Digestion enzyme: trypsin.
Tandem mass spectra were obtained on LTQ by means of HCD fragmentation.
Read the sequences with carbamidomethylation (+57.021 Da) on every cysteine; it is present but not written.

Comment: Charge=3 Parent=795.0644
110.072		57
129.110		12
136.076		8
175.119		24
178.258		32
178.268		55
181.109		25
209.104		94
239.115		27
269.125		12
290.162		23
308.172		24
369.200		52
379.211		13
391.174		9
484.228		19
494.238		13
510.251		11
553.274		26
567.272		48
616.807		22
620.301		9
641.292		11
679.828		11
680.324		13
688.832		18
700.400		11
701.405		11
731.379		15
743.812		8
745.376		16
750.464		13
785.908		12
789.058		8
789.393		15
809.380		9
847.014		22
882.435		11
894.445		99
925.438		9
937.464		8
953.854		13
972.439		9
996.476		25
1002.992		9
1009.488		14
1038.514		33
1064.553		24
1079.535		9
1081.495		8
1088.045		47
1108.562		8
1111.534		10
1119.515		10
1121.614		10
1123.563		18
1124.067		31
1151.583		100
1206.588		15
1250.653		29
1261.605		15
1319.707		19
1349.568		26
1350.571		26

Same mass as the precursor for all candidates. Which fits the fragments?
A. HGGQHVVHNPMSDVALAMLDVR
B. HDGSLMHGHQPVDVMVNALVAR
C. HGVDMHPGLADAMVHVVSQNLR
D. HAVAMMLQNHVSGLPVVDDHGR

D. Matched fragment ions of the b and y series: 3 for A, 3 for B, 2 for C and 23 for D.

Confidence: firm, 99%
What each peak is:
110.072: imm. H
175.119: y1
181.109: a2
209.104: b2
290.162: b3-H2O
308.172: b3
369.200: y3
379.211: b4
484.228: y4
510.251: b5
567.272: b10^2+
616.807: b11^2+
641.292: b6
679.828: b13-H2O^2+
680.324: b13-H2O^2+ isotope
688.832: b13^2+
745.376: b14^2+
789.058: parent-H2O^3+
789.393: parent-NH3^3+
882.435: b8
894.445: y8
937.464: y17^2+
996.476: b9
1002.992: y18^2+
1038.514: y19^2+
1064.553: y10
1079.535: y20-NH3^2+
1088.045: y20^2+
1123.563: y21^2+
1124.067: y21^2+ isotope
1151.583: y11
1250.653: y12